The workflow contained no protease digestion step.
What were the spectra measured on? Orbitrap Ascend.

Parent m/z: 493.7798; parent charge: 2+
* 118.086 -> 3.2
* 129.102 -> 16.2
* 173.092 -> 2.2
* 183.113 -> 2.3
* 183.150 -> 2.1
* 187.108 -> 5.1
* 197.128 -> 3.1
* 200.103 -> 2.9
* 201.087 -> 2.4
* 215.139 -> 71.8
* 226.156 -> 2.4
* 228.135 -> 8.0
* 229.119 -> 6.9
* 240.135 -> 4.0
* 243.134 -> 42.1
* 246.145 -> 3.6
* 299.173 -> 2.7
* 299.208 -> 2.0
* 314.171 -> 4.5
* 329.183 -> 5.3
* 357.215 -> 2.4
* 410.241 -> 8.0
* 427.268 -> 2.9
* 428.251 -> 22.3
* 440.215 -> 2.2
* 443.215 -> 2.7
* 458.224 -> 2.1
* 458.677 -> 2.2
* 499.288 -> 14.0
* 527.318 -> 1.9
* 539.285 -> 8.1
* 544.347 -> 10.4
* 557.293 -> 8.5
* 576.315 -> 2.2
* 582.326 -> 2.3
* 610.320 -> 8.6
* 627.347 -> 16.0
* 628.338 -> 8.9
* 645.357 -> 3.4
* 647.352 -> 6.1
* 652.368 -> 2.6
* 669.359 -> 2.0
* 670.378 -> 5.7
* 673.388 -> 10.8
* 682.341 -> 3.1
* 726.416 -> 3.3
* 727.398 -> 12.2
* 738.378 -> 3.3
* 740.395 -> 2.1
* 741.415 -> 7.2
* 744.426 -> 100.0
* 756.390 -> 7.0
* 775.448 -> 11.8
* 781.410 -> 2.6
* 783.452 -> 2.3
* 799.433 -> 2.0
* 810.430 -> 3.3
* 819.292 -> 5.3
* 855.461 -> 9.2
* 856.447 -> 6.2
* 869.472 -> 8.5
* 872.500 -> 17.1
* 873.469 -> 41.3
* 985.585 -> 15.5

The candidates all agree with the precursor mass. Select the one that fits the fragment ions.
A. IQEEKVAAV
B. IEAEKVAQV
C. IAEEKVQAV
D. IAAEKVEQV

Answer: B

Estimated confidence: 0.99
Assignments:
| m/z | ion |
|---|---|
| 118.086 | y1 |
| 173.092 | internal EA-CO |
| 200.103 | internal AQ |
| 201.087 | internal EA |
| 215.139 | a2 |
| 228.135 | y2-H2O |
| 229.119 | y2-NH3 |
| 243.134 | b2 |
| 246.145 | y2 |
| 299.173 | y3-H2O |
| 299.208 | internal KVA |
| 314.171 | b3 |
| 329.183 | internal AEK |
| 357.215 | internal EKV |
| 427.268 | internal KVAQ |
| 428.251 | internal AEKV |
| 443.215 | b4 |
| 458.224 | internal EAEK |
| 527.318 | y5-NH3 |
| 544.347 | y5 |
| 652.368 | b6-H2O |
| 670.378 | b6 |
| 673.388 | y6 |
| 726.416 | y7-H2O |
| 727.398 | y7-NH3 |
| 741.415 | b7 |
| 744.426 | y7 |
| 855.461 | y8-H2O |
| 856.447 | y8-NH3 |
| 869.472 | b8 |
| 873.469 | y8 |